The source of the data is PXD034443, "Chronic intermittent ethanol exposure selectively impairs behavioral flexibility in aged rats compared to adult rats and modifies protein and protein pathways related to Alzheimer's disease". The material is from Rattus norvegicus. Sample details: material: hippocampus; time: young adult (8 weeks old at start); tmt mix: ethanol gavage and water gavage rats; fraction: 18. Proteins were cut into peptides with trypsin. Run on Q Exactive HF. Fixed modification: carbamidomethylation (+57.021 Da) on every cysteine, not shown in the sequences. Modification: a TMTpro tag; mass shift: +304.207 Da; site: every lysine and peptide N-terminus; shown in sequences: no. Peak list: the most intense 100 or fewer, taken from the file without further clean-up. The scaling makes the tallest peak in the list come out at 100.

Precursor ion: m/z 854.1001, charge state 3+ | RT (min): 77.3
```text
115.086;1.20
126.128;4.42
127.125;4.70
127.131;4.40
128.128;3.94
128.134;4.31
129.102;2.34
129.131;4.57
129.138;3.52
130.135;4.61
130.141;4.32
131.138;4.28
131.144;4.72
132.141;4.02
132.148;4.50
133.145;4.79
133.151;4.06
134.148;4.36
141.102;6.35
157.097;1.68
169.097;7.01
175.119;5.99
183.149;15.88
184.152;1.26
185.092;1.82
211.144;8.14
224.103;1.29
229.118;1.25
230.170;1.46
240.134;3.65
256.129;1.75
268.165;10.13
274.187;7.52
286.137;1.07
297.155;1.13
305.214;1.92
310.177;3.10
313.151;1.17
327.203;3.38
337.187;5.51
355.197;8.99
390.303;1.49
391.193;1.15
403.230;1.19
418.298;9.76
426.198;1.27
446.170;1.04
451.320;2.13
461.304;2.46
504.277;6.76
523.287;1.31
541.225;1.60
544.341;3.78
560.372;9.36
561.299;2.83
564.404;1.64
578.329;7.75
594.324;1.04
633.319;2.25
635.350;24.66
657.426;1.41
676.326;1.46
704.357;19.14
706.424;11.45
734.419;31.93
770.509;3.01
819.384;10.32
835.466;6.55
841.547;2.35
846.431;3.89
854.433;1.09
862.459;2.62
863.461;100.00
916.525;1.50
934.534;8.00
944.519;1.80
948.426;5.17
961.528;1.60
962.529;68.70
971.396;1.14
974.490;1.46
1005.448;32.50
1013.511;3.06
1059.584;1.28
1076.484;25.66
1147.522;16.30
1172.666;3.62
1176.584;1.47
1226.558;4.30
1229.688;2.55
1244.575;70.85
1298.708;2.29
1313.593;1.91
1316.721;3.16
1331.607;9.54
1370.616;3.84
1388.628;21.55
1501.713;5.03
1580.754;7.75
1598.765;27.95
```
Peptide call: LCGVEVPLGSPAAGEDAETEVR
Assignment confidence: confident
Mods: only the fixed ones | Calculated monoisotopic mass: 2559.2811 Da | Mass error: -1.0 ppm | Matched intensity: 92% | From protein: Sphingosine-1-phosphate phosphatase 1 (Sgpp1, F1LPB0) | Location: 26-47 | Measured neutral mass: 2559.278 Da | Order taken from the database: none
Fragment matches:
tag reporter 126.13
tag reporter 127.13
tag reporter 127.13
tag reporter 128.13
tag reporter 128.13
int(GV-CO) 129.10
tag reporter 129.13
tag reporter 129.14
tag reporter 130.14
tag reporter 130.14
tag reporter 131.14
tag reporter 131.14
tag reporter 132.14
tag reporter 132.15
tag reporter 133.15
tag reporter 133.15
tag reporter 134.15
int(PA-CO) 141.10
int(GV) 157.10
int(PA) 169.10
y1 175.12
int(PL-CO) 183.15
int(PL-CO) 13C 184.15
int(SP) 185.09
int(PL) 211.14
int(VE) 229.12
int(PAA) 240.13
int(SPA) 256.13
int(PLG) 268.17
y2 274.19
int(GVE) 286.14
int(PAAG) 297.16
tag ion 305.21
int(GSPA) 313.15
int(PLGS) 355.20
a1 390.30
y3 403.23
b1 418.30
int(PAAGE) 426.20
int(CGVE) 446.17
y4 504.28
int(PLGSPA) 523.29
int(PAAGED) 541.23
b2 578.33
y5 633.32
b3 635.35
y6 704.36
a4 706.42
b4 734.42
y7 819.38
a5 835.47
b5 863.46
a6 934.53
b6-H2O 944.52
y8 948.43
b6 962.53
y9 1005.45
b7 1059.58
y10 1076.48
y11 1147.52
b8 1172.67
y12-H2O 1226.56
b9 1229.69
y12 1244.58
b10-H2O 1298.71
y13-H2O 1313.59
b10 1316.72
y13 1331.61
y14-H2O 1370.62
y14 1388.63
y15 1501.71
y16-H2O 1580.75
y16 1598.77